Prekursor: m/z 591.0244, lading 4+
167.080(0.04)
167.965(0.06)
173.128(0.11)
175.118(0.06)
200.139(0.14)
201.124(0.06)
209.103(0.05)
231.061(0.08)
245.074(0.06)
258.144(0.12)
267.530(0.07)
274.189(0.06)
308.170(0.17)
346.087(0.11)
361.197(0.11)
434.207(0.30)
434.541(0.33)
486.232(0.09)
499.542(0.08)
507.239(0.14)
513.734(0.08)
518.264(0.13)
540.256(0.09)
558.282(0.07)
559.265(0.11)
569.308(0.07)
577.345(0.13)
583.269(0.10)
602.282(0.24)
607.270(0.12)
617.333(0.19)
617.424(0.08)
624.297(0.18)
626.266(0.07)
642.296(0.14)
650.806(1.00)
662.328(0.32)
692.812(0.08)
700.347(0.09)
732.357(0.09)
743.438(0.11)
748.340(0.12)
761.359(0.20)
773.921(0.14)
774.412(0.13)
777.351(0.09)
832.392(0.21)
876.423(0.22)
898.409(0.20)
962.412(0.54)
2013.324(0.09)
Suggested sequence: KM[Oxidation]EIVDDDVPSFHAHGYQEK
Confidence in the match: 90%
Mods: oxidation on M2 | Calculated monoisotopic mass: 2360.0743 Da | Error: -2.5 ppm | Share of listed intensity explained: 57% | Source protein: Beta-crystallin B2 (Crybb2, P62696) | Taxon: Mus musculus | Order taken from the database: K1-I4, S11-H13, G16-K20
Assigned peaks: [(650.806, "y11^2+"), (962.412, "b8"), (434.541, "y11^3+ iso1"), (434.207, "y11^3+"), (602.282, "y10^2+"), (832.392, "y7"), (898.409, "b8-CH4SO"), (761.359, "y6"), (617.333, "b5"), (624.297, "y5"), (642.296, "y11-NH3^2+"), (518.264, "b4"), (258.144, "y2-H2O"), (607.270, "y5-NH3"), (346.087, "DDD internal"), (540.256, "PSFHA internal"), (700.347, "y12^2+"), (732.357, "b6"), (231.061, "DD internal"), (209.103, "HA internal")]

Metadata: Material from Mus musculus was analysed. Experimental condition: material: retina; genotype: wild type; health: healthy; time: postnatal day 38; setting: dark rearing to postnatal day 28, then cyclic light rearing for 9 days; sex: female. The protein sample was treated with trypsin for digestion. Measured on Q Exactive (HCD).